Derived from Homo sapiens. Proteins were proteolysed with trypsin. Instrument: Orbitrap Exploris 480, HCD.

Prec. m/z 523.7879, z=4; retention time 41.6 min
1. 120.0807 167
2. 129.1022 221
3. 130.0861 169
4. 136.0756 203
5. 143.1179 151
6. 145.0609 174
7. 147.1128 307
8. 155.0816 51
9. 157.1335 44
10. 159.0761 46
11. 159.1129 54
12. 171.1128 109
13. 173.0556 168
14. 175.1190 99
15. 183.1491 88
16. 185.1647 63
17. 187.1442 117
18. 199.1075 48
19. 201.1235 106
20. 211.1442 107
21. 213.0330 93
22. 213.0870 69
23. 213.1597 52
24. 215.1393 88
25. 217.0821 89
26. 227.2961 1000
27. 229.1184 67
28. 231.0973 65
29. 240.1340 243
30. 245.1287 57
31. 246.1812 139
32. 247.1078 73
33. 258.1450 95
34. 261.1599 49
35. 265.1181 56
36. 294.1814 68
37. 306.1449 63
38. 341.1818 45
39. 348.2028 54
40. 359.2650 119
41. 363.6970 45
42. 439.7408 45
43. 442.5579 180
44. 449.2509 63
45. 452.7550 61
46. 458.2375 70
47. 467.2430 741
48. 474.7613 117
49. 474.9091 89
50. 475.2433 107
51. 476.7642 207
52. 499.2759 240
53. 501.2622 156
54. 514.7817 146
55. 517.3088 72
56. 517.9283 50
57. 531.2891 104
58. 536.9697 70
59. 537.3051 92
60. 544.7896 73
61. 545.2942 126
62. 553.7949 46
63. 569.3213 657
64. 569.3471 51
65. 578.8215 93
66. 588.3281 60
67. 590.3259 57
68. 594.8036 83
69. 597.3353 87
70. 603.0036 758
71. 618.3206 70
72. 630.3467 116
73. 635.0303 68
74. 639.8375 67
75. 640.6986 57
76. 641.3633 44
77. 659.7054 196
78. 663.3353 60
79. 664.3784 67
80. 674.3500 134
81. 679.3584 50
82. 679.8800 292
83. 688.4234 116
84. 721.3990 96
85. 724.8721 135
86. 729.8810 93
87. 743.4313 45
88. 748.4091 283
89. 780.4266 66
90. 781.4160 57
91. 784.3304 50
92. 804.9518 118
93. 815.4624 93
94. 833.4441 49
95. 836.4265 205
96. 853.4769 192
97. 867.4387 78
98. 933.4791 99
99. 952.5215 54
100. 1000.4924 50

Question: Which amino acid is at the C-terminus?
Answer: Residue: lysine (K).

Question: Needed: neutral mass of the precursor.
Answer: Computed: 2091.122 Da. Method: (m/z − 1.00728) × 4.

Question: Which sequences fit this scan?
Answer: N[+0.9840]GLTPLHVAVHHNNLDIVK
Probability: 0.98

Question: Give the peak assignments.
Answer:
ion	m/z
y16+++	603.0036
y15+++	569.3213
y1	147.1128
y12++	679.8800
y13++	748.4091
y13+++	499.2759
y1-H2O	129.1022
y8++	476.7642
y18+++	659.7054
y15++	853.4769
a2	145.0609
y1-NH3	130.0861
b2	173.0556
y2	246.1812
y9++	545.2942
y3	359.2650
y14++	804.9518
y11++	630.3467
a3	258.1450
y7	815.4624
y14+++ isotope	537.3051
b16++	867.4387
y14+++	536.9697
internal TPLH	449.2509
y17+++	640.6986
y8	952.5215
internal PLH	348.2028
b8	833.4441

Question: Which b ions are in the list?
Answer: b2, b8 and b16.

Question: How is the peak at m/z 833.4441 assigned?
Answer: For m/z 833.4441, the assignment is b8: the first 8 residues (NGLTPLHV), charge 1+.

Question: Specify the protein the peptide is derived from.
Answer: Ankyrin-1 (ANK1, P16157), residues 568 to 586.